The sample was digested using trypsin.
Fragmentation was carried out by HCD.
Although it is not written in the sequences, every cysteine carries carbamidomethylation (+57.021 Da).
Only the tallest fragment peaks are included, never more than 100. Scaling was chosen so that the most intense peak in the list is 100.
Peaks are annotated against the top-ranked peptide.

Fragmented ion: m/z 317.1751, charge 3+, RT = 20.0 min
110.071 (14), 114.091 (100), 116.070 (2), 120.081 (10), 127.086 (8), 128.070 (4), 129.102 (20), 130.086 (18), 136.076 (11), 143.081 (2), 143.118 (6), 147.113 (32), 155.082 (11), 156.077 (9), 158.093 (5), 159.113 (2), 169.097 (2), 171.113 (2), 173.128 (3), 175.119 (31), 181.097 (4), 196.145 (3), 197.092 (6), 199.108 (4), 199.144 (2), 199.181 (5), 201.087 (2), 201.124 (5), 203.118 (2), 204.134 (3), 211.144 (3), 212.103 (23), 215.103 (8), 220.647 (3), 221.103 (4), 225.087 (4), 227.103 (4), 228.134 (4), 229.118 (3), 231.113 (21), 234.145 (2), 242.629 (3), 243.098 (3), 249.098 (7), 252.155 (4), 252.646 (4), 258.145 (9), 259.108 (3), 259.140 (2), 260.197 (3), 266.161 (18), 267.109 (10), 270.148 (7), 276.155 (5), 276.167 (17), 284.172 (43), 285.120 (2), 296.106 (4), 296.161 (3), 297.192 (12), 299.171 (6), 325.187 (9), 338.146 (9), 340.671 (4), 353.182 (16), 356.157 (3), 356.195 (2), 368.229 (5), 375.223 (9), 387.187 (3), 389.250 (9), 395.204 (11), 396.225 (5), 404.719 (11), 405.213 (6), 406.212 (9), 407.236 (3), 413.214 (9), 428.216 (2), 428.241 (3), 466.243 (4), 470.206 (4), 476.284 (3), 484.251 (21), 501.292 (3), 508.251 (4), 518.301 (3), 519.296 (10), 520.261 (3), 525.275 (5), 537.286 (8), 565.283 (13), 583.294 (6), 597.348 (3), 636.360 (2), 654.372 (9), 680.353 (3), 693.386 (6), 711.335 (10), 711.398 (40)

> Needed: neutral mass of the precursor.
Result 948.503 Da; calc: (m/z − 1.00728) × 3.

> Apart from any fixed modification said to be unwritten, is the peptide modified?
Yes, this peptide has acetylation on the N-terminus.

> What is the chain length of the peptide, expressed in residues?
It contains 9 residues.

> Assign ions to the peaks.
y1 +K	147.113
y2 +H	284.172
y3 +E	413.214
y4 +A	484.251
y4^2+	242.629
y5^2+ +L	299.171
y7^2+ +GG	356.195
y8^2+ +P	404.719
y8^3+	270.148
b3 +[Acetyl]-VPG	296.161
b4 +G	353.182
y1-18	129.102
y1-17	130.086
y2-18	266.161
y3-18	395.204
y4-18	466.243
b6-18	519.296
a1	114.091
a2	211.144
a4	325.187
int PGG	212.103
int GGL	228.134
int AEH	338.146
int PGGLA	396.225
immonium H	110.071

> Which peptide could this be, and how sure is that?
[Acetyl]-VPGGLAEHK (99%)